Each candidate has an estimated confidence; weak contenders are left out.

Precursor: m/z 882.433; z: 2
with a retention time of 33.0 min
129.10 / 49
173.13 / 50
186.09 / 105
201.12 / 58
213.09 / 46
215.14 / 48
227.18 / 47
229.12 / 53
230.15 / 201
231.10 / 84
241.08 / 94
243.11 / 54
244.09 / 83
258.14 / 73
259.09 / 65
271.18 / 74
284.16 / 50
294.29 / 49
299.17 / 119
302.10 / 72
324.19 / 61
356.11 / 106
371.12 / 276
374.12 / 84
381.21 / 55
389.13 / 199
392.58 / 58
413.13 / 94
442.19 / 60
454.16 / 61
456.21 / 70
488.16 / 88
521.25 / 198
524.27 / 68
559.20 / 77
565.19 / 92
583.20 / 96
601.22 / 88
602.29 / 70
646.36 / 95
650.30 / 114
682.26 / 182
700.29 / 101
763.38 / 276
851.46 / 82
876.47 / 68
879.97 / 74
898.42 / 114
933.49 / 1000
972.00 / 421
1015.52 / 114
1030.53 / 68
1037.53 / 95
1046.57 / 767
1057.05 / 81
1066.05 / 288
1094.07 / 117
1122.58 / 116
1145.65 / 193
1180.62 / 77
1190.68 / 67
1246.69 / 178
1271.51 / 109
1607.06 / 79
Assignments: 521.25 is y5, 650.30 is y6 +E, 763.38 is y7 +L, 876.47 is y8 +L, 933.49 is y9 +G, 1046.57 is y10 +L, 1145.65 is y11 +V, 1246.69 is y12 +T, 259.09 is b2 +EE, 374.12 is b3 +D, 129.10 is y1-H2O, 258.14 is y2-H2O, 241.08 is b2-H2O, 356.11 is b3-H2O, 413.13 is b4-H2O, 700.29 is b7-H2O, 231.10 is a2, 173.13 is int. TV-CO, 201.12 is int. TV, 227.18 is int. LL, 302.10 is int. EDG, 389.13 is int. EDGS
Suggested sequence: EEDGSTVLGLLESSAEK 0.99
Mods: none | Chemical formula: C73H122N18O32 | Bond coverage: 10 of 16 | Source protein: Transforming acidic coiled-coil-containing protein 1 (TACC1, O75410) | Position in protein: 564-580

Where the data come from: The sample derives from Homo sapiens. Sample conditions: run type: fraction series; strain: Hep3B; material: cells; health: hepatocellular carcinoma; method: Q Exactive, data-dependent LC-MS/MS; fraction: fraction 24. Spectra were acquired by HCD fragmentation.